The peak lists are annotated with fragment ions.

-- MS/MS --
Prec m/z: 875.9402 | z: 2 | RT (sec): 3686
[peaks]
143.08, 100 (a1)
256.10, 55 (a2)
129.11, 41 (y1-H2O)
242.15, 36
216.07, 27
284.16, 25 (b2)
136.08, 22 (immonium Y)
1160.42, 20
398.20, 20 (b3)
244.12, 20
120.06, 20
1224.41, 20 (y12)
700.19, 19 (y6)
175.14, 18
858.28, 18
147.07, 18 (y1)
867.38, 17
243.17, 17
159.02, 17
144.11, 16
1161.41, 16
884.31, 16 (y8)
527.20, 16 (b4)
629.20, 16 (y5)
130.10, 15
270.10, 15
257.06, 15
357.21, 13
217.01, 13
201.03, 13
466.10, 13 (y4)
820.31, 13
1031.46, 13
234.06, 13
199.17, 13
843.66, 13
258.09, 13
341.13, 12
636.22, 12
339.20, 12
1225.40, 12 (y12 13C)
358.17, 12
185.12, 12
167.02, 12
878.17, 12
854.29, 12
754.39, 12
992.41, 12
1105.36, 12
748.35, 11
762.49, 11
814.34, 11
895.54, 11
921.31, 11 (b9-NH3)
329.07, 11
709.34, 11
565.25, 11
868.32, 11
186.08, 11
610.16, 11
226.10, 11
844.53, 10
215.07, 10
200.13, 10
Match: [+57.0215]-IINEPTAAAIAYGM[+15.9949]DK
Assignment confidence: leaning

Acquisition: Biological source: Exaiptasia diaphana. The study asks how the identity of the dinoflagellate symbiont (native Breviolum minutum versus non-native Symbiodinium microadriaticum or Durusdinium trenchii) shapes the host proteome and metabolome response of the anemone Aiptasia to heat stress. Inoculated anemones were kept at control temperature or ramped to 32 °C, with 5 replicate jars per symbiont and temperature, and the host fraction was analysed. Experimental condition: material: host tissue fraction (symbionts removed). Proteins were cut into peptides with trypsin. Data were collected with HCD fragmentation on Orbitrap Fusion Lumos. MS2 resolution: low (0.5 m/z tolerance).